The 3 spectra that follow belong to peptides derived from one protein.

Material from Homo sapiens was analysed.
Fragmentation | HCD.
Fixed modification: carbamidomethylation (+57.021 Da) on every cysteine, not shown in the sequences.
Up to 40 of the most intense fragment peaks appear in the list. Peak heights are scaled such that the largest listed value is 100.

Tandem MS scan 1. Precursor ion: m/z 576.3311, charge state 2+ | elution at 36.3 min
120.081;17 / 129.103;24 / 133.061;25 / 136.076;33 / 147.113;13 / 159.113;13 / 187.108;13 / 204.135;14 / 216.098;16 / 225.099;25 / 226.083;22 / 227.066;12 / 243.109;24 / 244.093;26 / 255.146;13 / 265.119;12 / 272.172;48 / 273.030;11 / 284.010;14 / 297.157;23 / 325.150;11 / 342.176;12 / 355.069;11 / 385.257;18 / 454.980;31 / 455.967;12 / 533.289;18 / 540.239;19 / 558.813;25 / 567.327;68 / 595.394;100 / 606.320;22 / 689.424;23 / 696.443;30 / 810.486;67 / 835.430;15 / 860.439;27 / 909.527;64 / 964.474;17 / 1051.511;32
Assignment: QNVNTPILPR
How sure: almost certain
Alternatives: none found
Assigned peaks: y2+ (272.172); y3+ (385.257); y5+ (595.394); y6+ (696.443); y7+ (810.486); b2+ (243.109); b3+ (342.176); y2-NH3+ (255.146); b2-H2O+ (225.099); b2-NH3+ (226.083); b3-NH3+ (325.150); b5-NH3+ (540.239); p-H2O++ (567.327); internal NT (216.098)

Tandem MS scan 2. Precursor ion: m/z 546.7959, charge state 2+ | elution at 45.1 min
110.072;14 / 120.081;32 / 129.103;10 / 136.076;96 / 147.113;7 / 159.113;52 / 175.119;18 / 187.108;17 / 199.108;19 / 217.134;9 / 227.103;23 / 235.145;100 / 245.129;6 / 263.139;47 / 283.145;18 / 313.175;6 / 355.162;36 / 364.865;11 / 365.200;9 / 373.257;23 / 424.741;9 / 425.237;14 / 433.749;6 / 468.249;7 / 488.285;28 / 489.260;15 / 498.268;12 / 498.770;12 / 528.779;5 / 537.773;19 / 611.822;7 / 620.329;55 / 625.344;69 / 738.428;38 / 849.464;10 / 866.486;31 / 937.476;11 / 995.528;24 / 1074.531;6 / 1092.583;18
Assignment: PEQIHDVVR
How sure: almost certain
Alternatives: none found
Assigned peaks: y1+ (175.119); y3+ (373.257); y4+ (488.285); y5+ (625.344); y5++ (313.175); y6+ (738.428); y7+ (866.486); y7++ (433.749); y8+ (995.528); y8++ (498.268); b2+ (227.103); b3+ (355.162); b4+ (468.249); y7-NH3+ (849.464); y7-H2O++ (424.741); y7-NH3++ (425.237); y8-H2O++ (489.260); a2+ (199.108); p+ (1092.583); imm. H (110.072); y8++ M+1 (498.770)

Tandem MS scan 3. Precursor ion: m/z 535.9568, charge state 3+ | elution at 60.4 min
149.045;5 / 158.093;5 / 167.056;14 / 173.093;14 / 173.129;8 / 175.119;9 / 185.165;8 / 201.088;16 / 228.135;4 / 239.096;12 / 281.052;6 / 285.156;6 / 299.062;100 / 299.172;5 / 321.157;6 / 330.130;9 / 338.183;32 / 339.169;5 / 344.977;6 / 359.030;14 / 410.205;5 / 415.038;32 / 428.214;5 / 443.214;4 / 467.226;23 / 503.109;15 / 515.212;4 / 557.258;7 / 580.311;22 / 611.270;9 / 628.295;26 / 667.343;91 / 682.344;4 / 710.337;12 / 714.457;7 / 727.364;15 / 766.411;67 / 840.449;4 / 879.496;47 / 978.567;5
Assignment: AEELNAVIVSIEYR
How sure: almost certain
Alternatives: none found
Assigned peaks: y1+ (175.119); y2+ (338.183); y3+ (467.226); y4+ (580.311); y5+ (667.343); y6+ (766.411); y7+ (879.496); y8+ (978.567); b2+ (201.088); b3+ (330.130); b4+ (443.214); b5+ (557.258); b6+ (628.295); b7+ (727.364); b8+ (840.449); y1-NH3+ (158.093); y2-NH3+ (321.157); b6-NH3+ (611.270); b7-NH3+ (710.337); a2+ (173.093); internal LN (228.135); internal NAV (285.156); internal LNA (299.172); internal ELNA (428.214)

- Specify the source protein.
  Neutral cholesterol ester hydrolase 1 (NCEH1, Q6PIU2).

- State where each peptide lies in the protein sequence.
  AEELNAVIVSIEYR (135-148), PEQIHDVVR (156-164), QNVNTPILPR (236-245).

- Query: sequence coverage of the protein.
  8% coverage, from 33 of 408 residues.